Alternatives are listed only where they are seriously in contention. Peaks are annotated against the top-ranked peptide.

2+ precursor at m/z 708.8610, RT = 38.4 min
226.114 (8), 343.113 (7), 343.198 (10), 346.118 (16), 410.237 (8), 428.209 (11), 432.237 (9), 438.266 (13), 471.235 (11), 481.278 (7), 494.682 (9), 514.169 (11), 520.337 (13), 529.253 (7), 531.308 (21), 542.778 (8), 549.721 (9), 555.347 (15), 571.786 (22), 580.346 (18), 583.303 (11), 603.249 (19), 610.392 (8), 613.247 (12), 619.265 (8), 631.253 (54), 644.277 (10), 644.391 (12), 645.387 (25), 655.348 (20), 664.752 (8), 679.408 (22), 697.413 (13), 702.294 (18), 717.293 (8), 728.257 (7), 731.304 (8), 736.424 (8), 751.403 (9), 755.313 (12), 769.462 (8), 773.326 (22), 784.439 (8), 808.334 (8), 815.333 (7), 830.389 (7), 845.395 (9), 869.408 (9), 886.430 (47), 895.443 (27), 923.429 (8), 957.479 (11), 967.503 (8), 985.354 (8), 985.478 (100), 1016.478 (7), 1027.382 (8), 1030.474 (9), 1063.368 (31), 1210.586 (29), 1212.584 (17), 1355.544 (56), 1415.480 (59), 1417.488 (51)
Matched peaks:
985.478 → b10
631.253 → b6
886.430 → b9
1210.586 → b13-H2O
773.326 → b8
531.308 → y6
702.294 → b7
346.118 → b3
697.413 → y8-H2O
613.247 → b6-H2O
644.391 → y7
755.313 → b8-H2O
957.479 → a10
514.169 → b5-H2O
343.198 → internal VVGS
432.237 → y5
Sequence: SEEEGVAALVVGSVA (90%)
Modified residues: none; Calculated mass: 1415.7144 Da; Bonds covered: 6 of 14; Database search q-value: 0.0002; Protein: Coatomer subunit gamma (PDIGIT_LOCUS10839, A0A9W4ULW2); Neutral mass: 1415.707 Da; Residues whose order the peaks leave open: S1-E3, E4-V6, V11-A15

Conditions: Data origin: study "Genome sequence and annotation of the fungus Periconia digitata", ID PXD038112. Organism: Periconia digitata. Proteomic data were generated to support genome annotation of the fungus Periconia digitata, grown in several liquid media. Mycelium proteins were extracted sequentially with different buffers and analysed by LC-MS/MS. Sample details: strain: Y3 (CNCM I-4278); material: mycelium. Proteins were proteolysed with trypsin. The mass spectrometer was timsTOF Pro.